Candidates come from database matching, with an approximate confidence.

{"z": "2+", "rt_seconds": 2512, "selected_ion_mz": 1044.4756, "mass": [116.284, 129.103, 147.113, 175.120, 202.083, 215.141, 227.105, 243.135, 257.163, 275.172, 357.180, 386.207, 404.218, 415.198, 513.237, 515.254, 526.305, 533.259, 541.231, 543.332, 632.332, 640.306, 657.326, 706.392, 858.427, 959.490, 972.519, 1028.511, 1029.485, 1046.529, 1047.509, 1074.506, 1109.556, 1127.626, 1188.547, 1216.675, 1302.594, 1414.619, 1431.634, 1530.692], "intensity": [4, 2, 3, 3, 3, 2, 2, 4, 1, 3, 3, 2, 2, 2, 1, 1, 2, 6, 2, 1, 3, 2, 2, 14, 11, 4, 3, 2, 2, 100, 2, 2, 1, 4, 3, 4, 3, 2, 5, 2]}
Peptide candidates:
  LENSNVENNDTPEVEEQK [0.99]
Molecular formula: C84H134N24O38; Monoisotopic mass: 2086.9291 Da; Mass error: +3.6 ppm; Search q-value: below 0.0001; From protein: Coatomer subunit gamma (SEC21, A0A1D8PDE3); Residues: 633-650; Precursor neutral mass: 2086.937 Da; Stretches of unproven order: L1-E2, S4-N5, P12-E13
Interpreted peaks: y7 (858.43) | y4 (533.26) | y12 (1431.63) | b2 (243.14) | y8 (959.49) | y11 (1302.59) | y2 (275.17) | y1 (147.11) | y10 (1188.55) | b3 (357.18) | y5 (632.33) | b6 (657.33) | y3-H2O (386.21) | y9 (1074.51) | y13 (1530.69) | b6-NH3 (640.31) | y3 (404.22) | b5-NH3 (541.23) | y1-H2O (129.10) | int NSNV (415.20) | y12-NH3 (1414.62) | a2 (215.14) | y4-H2O (515.25) | y2-H2O (257.16)

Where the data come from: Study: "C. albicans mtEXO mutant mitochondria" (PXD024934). The sample was taken from Candida albicans. The sample: material: isolated mitochondria; extract: FASP trypsin digest. The enzyme used for digestion was trypsin. Precursors were fragmented using HCD; instrument: LTQ Orbitrap Elite.